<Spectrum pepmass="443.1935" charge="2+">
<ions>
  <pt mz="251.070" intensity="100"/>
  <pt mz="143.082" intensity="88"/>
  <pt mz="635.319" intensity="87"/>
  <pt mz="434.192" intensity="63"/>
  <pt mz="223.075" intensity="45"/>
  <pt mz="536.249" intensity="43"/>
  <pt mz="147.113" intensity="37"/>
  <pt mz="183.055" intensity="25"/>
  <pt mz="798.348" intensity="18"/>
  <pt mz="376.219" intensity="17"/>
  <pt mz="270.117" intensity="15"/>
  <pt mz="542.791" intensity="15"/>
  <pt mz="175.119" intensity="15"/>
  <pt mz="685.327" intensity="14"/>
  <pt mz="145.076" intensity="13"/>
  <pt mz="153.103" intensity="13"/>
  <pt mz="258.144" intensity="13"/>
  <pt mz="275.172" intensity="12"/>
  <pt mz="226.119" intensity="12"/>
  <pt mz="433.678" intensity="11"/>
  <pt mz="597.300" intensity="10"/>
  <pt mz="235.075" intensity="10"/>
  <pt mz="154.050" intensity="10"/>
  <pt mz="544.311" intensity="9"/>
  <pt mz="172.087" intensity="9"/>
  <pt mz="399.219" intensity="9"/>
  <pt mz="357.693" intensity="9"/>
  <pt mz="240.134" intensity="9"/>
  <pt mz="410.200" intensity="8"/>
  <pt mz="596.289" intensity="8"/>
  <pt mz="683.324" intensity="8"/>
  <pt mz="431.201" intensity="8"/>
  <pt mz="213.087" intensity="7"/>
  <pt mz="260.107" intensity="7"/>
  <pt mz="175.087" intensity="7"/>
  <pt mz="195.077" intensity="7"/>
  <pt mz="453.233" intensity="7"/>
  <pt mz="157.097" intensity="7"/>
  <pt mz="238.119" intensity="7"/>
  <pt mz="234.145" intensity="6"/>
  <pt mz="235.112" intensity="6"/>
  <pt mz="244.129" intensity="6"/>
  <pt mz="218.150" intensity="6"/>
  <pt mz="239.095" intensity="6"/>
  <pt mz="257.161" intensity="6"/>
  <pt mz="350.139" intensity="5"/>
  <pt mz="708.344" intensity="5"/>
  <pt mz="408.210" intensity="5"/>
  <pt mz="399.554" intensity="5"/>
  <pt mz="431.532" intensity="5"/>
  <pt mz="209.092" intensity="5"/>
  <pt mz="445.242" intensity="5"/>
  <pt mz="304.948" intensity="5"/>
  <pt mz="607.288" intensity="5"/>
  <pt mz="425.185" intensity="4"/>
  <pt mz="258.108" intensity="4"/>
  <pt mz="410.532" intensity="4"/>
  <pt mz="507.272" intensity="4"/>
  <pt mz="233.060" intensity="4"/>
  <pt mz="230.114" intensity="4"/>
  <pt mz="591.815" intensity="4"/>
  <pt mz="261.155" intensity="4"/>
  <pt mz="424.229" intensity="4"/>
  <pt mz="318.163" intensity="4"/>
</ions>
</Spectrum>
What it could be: {"SM[+31.9898]VC[+57.0215]TQK": "very likely, 90%"}
Modifications: dioxidation on M2 and carbamidomethylation on C4 | Molecular formula: C33H60N10O14S2 | Monoisotopic mass: 884.3732 Da | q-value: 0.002 | Source protein: DNA repair protein RAD50 (RAD50, Q92878) | Residues: 99-105 | Taxon: Homo sapiens | Precursor neutral mass: 884.372 Da
Peaks accounted for:
147.113	y(1)
275.172	y(2)
376.219	y(3)
536.249	y(4)
635.319	y(5)
318.163	y(5) 2+
798.348	y(6)
251.070	b(2)
350.139	b(3)
257.161	y(2)-H2O
258.144	y(2)-NH3
233.060	b(2)-H2O
223.075	a(2)
434.192	prec-H2O 2+
230.114	int. TQ
260.107	int. VC[+57.0215]

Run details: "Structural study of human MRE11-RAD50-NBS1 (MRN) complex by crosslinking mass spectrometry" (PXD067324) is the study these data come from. The sample was taken from Homo sapiens. Experimental condition: material: purified recombinant MRN complex with ATM and DNA; strain: Expi293F (expression host); treatment: BS3 crosslinking with 80 bp dsDNA, ATP and ATM; extract: in-gel trypsin digest. Digestion: trypsin. These spectra were measured on Orbitrap Exploris 480. Multiply charged fragments may be listed at their singly charged m/z, since the data were charge-deconvoluted.